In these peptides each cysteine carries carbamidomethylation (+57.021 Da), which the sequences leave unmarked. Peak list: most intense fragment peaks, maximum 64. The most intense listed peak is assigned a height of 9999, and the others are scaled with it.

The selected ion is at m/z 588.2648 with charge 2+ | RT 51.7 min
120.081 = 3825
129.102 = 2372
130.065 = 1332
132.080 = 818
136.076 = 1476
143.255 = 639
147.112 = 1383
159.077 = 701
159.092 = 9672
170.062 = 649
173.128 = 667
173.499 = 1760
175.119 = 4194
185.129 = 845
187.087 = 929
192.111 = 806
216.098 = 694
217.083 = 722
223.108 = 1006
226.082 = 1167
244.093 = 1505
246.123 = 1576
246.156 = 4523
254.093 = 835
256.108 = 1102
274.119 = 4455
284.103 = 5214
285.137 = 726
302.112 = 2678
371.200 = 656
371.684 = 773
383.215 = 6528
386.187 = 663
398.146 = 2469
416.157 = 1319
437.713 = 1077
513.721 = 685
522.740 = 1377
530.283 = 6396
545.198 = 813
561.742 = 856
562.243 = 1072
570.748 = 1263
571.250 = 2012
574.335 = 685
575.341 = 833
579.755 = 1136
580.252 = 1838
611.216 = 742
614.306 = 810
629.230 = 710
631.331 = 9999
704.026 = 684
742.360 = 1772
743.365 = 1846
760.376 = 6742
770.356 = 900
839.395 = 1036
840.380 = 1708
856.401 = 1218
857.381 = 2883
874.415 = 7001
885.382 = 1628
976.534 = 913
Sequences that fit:
- (+27.99)-SWNETFHAR (prob. 0.90)
PTMs: formylation on the N-terminus | Molecular formula: C52H70N16O16 | Intensity explained: 65% | Neutral mass: 1174.515 Da | Order not shown by the fragments: S1-W2
Matched peaks:
120.081 = 3825 (imm(F))
129.102 = 2372 (?)
130.065 = 1332 (?)
132.080 = 818 (?)
136.076 = 1476 (?)
143.255 = 639 (?)
147.112 = 1383 (?)
159.077 = 701 (?)
159.092 = 9672 (imm(W))
170.062 = 649 (?)
173.128 = 667 (?)
173.499 = 1760 (?)
175.119 = 4194 (y1)
185.129 = 845 (?)
187.087 = 929 (?)
192.111 = 806 (?)
216.098 = 694 (internal-NE-CO)
217.083 = 722 (?)
223.108 = 1006 (?)
226.082 = 1167 (internal-NE-H2O)
244.093 = 1505 (internal-NE)
246.123 = 1576 (?)
246.156 = 4523 (y2)
254.093 = 835 (?)
256.108 = 1102 (?)
274.119 = 4455 (a2)
284.103 = 5214 (b2-H2O)
285.137 = 726 (?)
302.112 = 2678 (b2)
371.200 = 656 (?)
371.684 = 773 (y6-H2O^2)
383.215 = 6528 (y3)
386.187 = 663 (?)
398.146 = 2469 (b3-H2O)
416.157 = 1319 (b3)
437.713 = 1077 (y7^2)
513.721 = 685 (?)
522.740 = 1377 (?)
530.283 = 6396 (y4)
545.198 = 813 (b4)
561.742 = 856 (?)
562.243 = 1072 (?)
570.748 = 1263 (?)
571.250 = 2012 (?)
574.335 = 685 (?)
575.341 = 833 (?)
579.755 = 1136 (parent-NH3^2)
580.252 = 1838 (?)
611.216 = 742 (?)
614.306 = 810 (y5-NH3)
629.230 = 710 (?)
631.331 = 9999 (y5)
704.026 = 684 (?)
742.360 = 1772 (y6-H2O)
743.365 = 1846 (?)
760.376 = 6742 (y6)
770.356 = 900 (?)
839.395 = 1036 (?)
840.380 = 1708 (?)
856.401 = 1218 (y7-H2O)
857.381 = 2883 (?)
874.415 = 7001 (y7)
885.382 = 1628 (?)
976.534 = 913 (?)

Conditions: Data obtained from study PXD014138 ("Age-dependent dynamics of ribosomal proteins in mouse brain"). In terms of species, the sample is from Mus musculus. The study examines how ribosomal protein composition changes with age in mouse brain tissues (cerebellum, hippocampus, cortex) compared with liver. Monosomes and polysomes were isolated at juvenile, young adult and mature adult ages and their proteins quantified by LC-MS/MS. Only one run is present, which appears to be a spectral library acquisition. Conditions of this sample: strain: CD-1 IGS. Digestion was done with trypsin. Spectrometer: Orbitrap Fusion.